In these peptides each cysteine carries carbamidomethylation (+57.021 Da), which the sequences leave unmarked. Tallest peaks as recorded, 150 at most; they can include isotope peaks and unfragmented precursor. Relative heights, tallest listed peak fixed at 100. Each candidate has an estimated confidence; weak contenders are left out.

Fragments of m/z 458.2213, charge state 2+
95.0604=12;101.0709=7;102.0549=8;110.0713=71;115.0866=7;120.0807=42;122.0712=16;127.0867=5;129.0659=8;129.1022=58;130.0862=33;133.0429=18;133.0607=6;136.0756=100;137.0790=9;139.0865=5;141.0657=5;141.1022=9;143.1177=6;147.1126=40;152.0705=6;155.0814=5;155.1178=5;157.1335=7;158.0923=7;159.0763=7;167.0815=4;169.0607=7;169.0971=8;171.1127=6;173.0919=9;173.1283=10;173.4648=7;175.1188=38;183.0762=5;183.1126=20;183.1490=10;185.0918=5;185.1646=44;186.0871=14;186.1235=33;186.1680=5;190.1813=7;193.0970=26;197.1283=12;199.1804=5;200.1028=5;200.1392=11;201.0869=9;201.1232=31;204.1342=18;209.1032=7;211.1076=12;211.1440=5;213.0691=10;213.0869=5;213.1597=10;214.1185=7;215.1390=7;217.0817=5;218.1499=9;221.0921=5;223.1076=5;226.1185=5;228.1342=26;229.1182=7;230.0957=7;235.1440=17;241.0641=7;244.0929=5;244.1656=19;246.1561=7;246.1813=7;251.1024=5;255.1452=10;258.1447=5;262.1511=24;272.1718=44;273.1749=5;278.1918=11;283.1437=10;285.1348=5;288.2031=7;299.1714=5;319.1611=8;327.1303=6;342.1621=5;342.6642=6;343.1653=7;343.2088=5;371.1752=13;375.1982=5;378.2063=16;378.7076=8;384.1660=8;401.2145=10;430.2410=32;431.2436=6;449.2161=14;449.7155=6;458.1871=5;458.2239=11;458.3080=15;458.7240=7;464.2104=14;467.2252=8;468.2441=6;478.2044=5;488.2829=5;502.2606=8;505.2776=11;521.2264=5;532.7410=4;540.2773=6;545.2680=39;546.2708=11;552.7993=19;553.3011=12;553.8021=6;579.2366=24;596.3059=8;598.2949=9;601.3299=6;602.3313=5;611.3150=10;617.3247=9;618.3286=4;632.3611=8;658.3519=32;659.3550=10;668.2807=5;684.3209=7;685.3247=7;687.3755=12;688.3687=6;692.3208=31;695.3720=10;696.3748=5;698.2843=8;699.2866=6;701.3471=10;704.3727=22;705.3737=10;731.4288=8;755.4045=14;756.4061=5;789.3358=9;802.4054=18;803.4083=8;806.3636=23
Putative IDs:
* CPLDSAPR | confident, 99%
Formula: C37H62N12O13S; Cleavages seen: 7 of 7; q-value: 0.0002; Stretches of unproven order: none
Fragment annotation:
272.1718  y2+
545.2680  y5+
175.1188  y1+
658.3519  y6+
430.2410  y4+
133.0429  a1+
378.2063  y7++
449.2161  prec-H2O++
755.4045  y7+
371.1752  b3+
546.2708  y5+ isotope
458.2239  prec++
659.3550  y6+ isotope
255.1452  y2-NH3+
378.7076  y7++ isotope
158.0923  y1-NH3+
230.0957  a2+
458.7240  prec++ isotope
449.7155  prec-H2O++ isotope
431.2436  y4+ isotope
343.2088  y3+
756.4061  y7+ isotope
273.1749  y2+ isotope

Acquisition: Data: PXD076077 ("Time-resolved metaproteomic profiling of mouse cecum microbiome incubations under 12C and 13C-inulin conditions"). Enzymatic digestion was performed using trypsin. Run on Orbitrap Fusion, fragmented with HCD.